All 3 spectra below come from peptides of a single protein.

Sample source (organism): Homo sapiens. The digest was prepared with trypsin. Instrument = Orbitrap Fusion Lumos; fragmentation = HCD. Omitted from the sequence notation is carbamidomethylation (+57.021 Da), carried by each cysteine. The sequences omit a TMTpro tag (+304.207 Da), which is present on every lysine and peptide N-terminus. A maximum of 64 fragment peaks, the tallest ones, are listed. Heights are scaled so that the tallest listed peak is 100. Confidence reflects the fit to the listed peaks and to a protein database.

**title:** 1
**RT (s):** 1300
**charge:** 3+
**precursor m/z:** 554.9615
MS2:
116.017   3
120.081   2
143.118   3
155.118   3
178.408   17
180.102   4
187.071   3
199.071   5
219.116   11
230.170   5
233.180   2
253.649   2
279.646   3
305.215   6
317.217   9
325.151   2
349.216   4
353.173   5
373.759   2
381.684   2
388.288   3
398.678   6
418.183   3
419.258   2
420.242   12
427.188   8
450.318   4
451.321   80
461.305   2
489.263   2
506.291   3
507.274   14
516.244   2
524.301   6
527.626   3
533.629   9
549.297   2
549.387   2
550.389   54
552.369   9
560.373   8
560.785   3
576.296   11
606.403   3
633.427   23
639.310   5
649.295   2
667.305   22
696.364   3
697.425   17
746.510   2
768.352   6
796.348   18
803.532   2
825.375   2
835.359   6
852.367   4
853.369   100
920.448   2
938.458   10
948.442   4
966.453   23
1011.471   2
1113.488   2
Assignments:
451.321 y1 +K
550.389 y2 +V
697.425 y3 +M(+15.99)
349.216 y3 2+
420.242 b1 +D
507.274 b2 +S
667.305 b3 +C
796.348 b4 +E
853.369 b5 +G
966.453 b6 +L
1113.488 b7 +M(+15.99)
633.427 y3-CH4SO
317.217 y3-CH4SO 2+
746.510 y4-CH4SO
803.532 y5-CH4SO
489.263 b2-H2O
649.295 b3-H2O
835.359 b5-H2O
948.442 b6-H2O
639.310 a3
768.352 a4
825.375 a5
938.458 a6
533.629 precursor-CH4SO 3+
187.071 internal EG
305.215 intact tag
Possible peptides:
- DSCEGLM(+15.99)VK: confident, 99%

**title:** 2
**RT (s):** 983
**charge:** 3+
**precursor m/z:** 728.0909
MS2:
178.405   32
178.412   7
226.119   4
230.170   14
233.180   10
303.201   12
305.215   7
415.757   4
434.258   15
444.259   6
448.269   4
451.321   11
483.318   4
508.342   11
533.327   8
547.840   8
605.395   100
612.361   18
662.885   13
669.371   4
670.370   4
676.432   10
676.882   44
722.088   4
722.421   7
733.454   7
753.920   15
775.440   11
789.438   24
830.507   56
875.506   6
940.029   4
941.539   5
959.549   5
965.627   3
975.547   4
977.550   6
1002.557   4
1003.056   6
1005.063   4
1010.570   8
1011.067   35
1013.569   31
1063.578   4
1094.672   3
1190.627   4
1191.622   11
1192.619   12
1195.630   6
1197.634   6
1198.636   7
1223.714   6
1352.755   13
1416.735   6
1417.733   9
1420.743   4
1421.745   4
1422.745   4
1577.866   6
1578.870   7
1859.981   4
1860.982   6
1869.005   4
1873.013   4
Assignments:
451.321 y1 +K
508.342 y2 +G
605.395 y3 +P
303.201 y3 2+
676.432 y4 +A
733.454 y5 +G
830.507 y6 +P
415.757 y6 2+
959.549 y7 +E
434.258 b1 +E
533.327 b2 +V
965.627 b3 +K
483.318 b3 2+
1094.672 b4 +E
547.840 b4 2+
1223.714 b5 +E
612.361 b5 2+
1352.755 b6 +E
676.882 b6 2+
753.920 b8 2+ +PG
1577.866 b9 +A
789.438 b9 2+
941.539 y7-H2O
722.088 precursor-H2O 3+
722.421 precursor-NH3 3+
226.119 internal PGA
305.215 intact tag
1578.870 b9 M+1
Possible peptides:
- EVKEEEPGAPGK: confident, 99%

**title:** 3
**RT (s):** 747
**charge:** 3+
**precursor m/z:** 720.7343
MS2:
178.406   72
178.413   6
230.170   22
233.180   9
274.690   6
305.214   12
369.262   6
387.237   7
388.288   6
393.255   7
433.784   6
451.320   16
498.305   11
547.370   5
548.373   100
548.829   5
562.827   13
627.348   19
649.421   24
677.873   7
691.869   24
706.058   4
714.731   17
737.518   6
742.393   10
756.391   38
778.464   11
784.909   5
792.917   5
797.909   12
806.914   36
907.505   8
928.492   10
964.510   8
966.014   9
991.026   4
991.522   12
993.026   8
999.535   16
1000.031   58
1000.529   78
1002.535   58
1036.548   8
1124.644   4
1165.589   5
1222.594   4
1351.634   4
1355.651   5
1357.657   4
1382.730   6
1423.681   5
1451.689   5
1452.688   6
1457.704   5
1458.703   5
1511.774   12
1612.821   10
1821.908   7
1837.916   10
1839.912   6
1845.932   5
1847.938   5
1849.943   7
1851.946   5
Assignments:
451.320 y1 +K
548.373 y2 +P
274.690 y2 2+
649.421 y3 +T
778.464 y4 +E
907.505 y5 +E
1036.548 y6 +E
1165.589 y7 +E
1423.681 y9 +EE
737.518 b1 +K
369.262 b1 2+
433.784 b2 2+ +E
498.305 b3 2+ +E
1124.644 b4 +E
562.827 b4 2+
627.348 b5 2+ +E
1382.730 b6 +E
691.869 b6 2+
1511.774 b7 +E
756.391 b7 2+
1612.821 b8 +T
806.914 b8 2+
797.909 b8-H2O 2+
714.731 precursor-H2O 3+
305.214 intact tag
Possible peptides:
- KEEEEEETPK: confident, 99%

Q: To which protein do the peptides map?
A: DNA ligase 1 (LIG1, P18858).

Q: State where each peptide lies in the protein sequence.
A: KEEEEEETPK (152-161), EVKEEEPGAPGK (242-253), DSCEGLMVK (717-725).

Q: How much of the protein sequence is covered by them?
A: 31 out of 919 residues (3%).